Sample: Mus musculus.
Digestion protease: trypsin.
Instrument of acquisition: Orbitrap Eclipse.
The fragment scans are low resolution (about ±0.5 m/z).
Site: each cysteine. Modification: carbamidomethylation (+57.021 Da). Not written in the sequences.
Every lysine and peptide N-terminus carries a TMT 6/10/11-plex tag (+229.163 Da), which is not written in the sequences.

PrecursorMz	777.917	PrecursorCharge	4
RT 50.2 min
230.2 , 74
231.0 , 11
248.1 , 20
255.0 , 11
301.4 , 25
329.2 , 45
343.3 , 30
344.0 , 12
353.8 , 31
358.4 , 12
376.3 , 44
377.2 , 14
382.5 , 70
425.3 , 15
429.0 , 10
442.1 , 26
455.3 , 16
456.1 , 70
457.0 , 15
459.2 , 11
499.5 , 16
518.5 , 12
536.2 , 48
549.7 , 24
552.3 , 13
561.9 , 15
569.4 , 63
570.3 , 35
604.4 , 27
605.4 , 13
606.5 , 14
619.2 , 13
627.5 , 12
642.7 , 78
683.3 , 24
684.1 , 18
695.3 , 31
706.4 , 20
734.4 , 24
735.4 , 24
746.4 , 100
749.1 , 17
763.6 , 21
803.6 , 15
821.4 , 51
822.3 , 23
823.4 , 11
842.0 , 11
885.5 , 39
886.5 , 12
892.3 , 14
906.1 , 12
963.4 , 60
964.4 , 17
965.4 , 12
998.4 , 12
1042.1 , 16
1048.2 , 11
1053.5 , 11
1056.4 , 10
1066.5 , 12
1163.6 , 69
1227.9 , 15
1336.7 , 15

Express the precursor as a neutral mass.
Neutral mass: 3107.639 Da; formula: (m/z − 1.00728) × 4.

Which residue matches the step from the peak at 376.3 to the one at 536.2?
Peak-to-peak difference 159.9; matches cysteine (C) with carbamidomethylation, residue mass 160.0.

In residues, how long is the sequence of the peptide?
20 residues.

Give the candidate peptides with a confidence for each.
IIIHGFIDKGEENWLSDM[Oxidation]CK
Match probability: 99%
Lower-ranked matches: none found

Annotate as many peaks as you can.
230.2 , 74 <none>
231.0 , 11 <none>
248.1 , 20 <none>
255.0 , 11 <none>
301.4 , 25 <none>
329.2 , 45 <none>
343.3 , 30 <b1>
344.0 , 12 <none>
353.8 , 31 <b4++>
358.4 , 12 <none>
376.3 , 44 <y1>
377.2 , 14 <y1 isotope>
382.5 , 70 <b5++>
425.3 , 15 <none>
429.0 , 10 <none>
442.1 , 26 <none>
455.3 , 16 <none>
456.1 , 70 <b6++ or b2>
457.0 , 15 <none>
459.2 , 11 <none>
499.5 , 16 <none>
518.5 , 12 <none>
536.2 , 48 <y2>
549.7 , 24 <none>
552.3 , 13 <none>
561.9 , 15 <none>
569.4 , 63 <b3>
570.3 , 35 <none>
604.4 , 27 <none>
605.4 , 13 <none>
606.5 , 14 <none>
619.2 , 13 <none>
627.5 , 12 <none>
642.7 , 78 <b13+++>
683.3 , 24 <y3>
684.1 , 18 <none>
695.3 , 31 <none>
706.4 , 20 <b4>
734.4 , 24 <none>
735.4 , 24 <none>
746.4 , 100 <none>
749.1 , 17 <none>
763.6 , 21 <b5>
803.6 , 15 <none>
821.4 , 51 <none>
822.3 , 23 <none>
823.4 , 11 <none>
842.0 , 11 <none>
885.5 , 39 <y5>
886.5 , 12 <y5 isotope>
892.3 , 14 <none>
906.1 , 12 <b12++>
963.4 , 60 <b13++>
964.4 , 17 <none>
965.4 , 12 <none>
998.4 , 12 <y6>
1042.1 , 16 <none>
1048.2 , 11 <none>
1053.5 , 11 <none>
1056.4 , 10 <b14++>
1066.5 , 12 <none>
1163.6 , 69 <none>
1227.9 , 15 <none>
1336.7 , 15 <none>